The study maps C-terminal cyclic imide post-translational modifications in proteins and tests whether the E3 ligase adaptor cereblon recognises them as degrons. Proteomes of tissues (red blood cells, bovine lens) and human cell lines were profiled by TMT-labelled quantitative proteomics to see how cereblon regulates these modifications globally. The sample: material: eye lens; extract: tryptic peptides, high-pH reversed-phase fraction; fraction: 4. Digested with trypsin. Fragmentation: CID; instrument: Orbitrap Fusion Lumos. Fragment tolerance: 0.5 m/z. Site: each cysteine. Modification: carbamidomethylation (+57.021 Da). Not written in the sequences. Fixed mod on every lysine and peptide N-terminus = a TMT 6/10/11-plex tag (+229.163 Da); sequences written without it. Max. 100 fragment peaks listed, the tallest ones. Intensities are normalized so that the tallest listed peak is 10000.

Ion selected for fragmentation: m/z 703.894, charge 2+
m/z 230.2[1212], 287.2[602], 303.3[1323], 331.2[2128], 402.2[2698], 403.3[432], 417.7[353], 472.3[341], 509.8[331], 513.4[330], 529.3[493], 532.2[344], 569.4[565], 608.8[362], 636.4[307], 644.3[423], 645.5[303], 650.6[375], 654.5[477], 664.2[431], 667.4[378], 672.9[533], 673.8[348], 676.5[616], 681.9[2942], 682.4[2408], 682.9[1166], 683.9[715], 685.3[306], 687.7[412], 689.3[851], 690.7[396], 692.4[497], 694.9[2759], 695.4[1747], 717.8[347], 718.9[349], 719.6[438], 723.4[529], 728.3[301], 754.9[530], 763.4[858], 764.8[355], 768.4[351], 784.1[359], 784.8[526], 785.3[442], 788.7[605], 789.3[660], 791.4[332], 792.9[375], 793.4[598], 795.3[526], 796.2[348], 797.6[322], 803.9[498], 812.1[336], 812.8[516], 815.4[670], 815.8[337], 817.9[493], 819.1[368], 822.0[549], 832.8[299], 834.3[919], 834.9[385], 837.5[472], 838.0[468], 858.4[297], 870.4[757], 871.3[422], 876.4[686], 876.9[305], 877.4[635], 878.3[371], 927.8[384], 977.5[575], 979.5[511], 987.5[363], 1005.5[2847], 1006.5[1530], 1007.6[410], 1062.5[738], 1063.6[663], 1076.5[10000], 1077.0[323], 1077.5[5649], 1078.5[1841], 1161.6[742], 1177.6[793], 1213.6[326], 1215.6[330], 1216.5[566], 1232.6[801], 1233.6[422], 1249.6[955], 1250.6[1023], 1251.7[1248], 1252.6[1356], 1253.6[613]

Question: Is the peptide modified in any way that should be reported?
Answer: Modifications to report: none.

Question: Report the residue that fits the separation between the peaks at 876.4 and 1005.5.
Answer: Here the gap is 129.1, a match for glutamate (E) with its residue mass of 129.0.

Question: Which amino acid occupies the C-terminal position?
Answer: The residue is arginine (R).

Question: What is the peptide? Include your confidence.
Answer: TPTSFLEGVAR, firm

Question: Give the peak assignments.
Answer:
- a1+, 303.3
- b1+, 331.2
- y4+, 402.2
- y4+ 13C, 403.3
- b3+, 529.3
- y6+, 644.3
- prec-H2O++, 694.9
- b5+, 763.4
- y7+, 791.4
- b6-H2O+, 858.4
- b6+, 876.4
- y9+, 979.5
- b7-H2O+, 987.5
- b7+, 1005.5
- b7+ 13C, 1006.5
- b8+, 1062.5
- y10+, 1076.5
- b9+, 1161.6
- b10+, 1232.6
- b10+ 13C, 1233.6

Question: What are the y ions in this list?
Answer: y4, y6, y7, y9 and y10.

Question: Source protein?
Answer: NADH dehydrogenase [ubiquinone] 1 alpha subcomplex subunit 11 (NDUFA11, Q8HXG6, Bos taurus), residues 45 to 55.